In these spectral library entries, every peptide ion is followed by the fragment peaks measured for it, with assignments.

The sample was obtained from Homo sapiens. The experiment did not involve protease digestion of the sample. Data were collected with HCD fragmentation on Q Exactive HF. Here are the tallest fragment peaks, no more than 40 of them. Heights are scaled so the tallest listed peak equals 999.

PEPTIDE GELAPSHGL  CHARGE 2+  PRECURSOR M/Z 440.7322
```
86.097(999) (immonium L/I)
84.082(516)
129.103(447)
187.072(235) (b2)
132.102(188) (y1)
510.269(178) (y5)
70.066(169) (immonium P)
159.077(163) (a2)
300.157(106) (b3)
326.184(101) (y3)
456.283(92)
141.066(87)
110.072(83) (immonium H)
581.308(81) (y6)
255.638(74) (y5^2)
72.082(72)
197.166(69)
477.258(67)
219.135(56)
102.056(55) (immonium E)
173.129(54)
157.134(54) (internal LA-CO)
101.108(51)
242.187(47)
185.166(41)
201.124(40)
185.129(39) (internal LA)
88.040(39)
225.161(35)
341.256(32)
413.215(32) (y4)
393.189(32) (internal APSH)
155.118(30)
498.240(28)
511.280(27)
304.141(27)
224.177(26)
599.290(26)
550.775(26)
213.161(24)
```
Estimated probability: 99%

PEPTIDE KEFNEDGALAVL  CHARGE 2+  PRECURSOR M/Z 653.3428
```
891.387(999) (b8)
129.103(844)
1075.509(826) (b10)
1004.472(635) (b9)
231.171(615) (y2)
132.103(464) (y1)
143.119(304) (internal AV-CO)
120.081(270) (immonium F)
171.113(216) (internal AV)
243.135(213)
446.197(193) (b8^2)
110.072(186)
339.204(163)
101.072(158)
213.584(155)
136.076(137)
820.346(136) (b7)
102.056(121) (immonium E)
361.029(112)
1057.496(106) (b10-H2O)
185.129(102) (internal AL)
488.251(99)
359.030(99)
1047.516(95) (a10)
502.740(85) (b9^2)
157.134(83) (internal AL-CO)
242.151(80) (internal GAL)
873.375(79) (b8-H2O)
187.072(74)
753.418(73)
183.150(72)
197.130(68)
240.136(67) (b2-H2O)
986.461(66) (b9-H2O)
215.141(65)
315.131(59)
1174.577(59) (b11)
405.215(58) (b3)
525.269(57)
763.324(55) (b6)
```
Estimated probability: 99%

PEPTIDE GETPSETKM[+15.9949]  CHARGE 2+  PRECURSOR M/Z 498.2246
```
129.103(999)
84.082(565) (immonium K-NH3)
70.066(339) (immonium P)
226.156(158)
187.072(115) (b2)
354.667(113) (y6^2)
200.140(79)
159.077(70) (a2)
74.061(53) (immonium T)
708.325(47) (y6)
166.054(43) (y1)
115.087(36)
213.753(36)
257.198(31)
84.045(29) (immonium E-H2O)
155.118(29)
141.103(27)
110.072(26)
496.325(26)
611.271(25) (y5)
396.184(23) (y7-H2O^2)
644.328(22) (y6-CH4SO)
169.098(22)
141.066(21)
354.252(20)
297.193(20)
395.197(20) (y3)
101.072(20)
374.664(19)
328.235(19)
101.108(18) (immonium K)
171.113(18)
102.056(18) (immonium E)
230.151(18) (y2-CH4SO)
183.114(18)
147.113(18)
130.087(18)
145.098(18)
131.082(17)
240.135(17)
```
Estimated probability: 99%